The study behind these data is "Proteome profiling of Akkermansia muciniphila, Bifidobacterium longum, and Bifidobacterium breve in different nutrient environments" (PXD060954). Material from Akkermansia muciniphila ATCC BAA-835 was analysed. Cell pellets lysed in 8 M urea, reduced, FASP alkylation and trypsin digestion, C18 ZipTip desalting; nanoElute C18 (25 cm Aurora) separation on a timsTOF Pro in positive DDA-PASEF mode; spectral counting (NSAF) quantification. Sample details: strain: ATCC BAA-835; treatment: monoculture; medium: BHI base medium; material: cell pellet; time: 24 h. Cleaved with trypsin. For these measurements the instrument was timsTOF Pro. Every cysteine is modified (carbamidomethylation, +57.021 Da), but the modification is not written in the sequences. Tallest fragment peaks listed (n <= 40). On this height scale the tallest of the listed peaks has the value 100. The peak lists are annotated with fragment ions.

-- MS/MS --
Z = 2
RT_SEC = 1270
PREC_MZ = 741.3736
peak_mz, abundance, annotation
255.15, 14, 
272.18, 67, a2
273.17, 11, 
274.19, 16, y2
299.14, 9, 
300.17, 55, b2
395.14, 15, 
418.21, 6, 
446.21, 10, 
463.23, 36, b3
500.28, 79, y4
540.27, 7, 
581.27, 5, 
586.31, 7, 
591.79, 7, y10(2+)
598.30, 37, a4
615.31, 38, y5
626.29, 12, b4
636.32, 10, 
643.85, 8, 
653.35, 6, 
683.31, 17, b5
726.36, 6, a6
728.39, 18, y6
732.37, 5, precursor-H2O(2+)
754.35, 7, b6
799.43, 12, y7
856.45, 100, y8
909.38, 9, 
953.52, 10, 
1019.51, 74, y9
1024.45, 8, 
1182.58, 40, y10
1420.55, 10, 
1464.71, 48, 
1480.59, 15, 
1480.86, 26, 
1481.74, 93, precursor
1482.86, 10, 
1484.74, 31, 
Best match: WLYYGALDPEVR - high, 99%
Explained intensity: 72% | Bonds covered: 8 of 11 | From protein: O-antigen ligase-related domain-containing protein (Amuc_0088, B2ULE4) | Location: 609-620 | Organism: Akkermansia muciniphila | Residues whose order the peaks leave open: W1-L2, P9-E10, V11-R12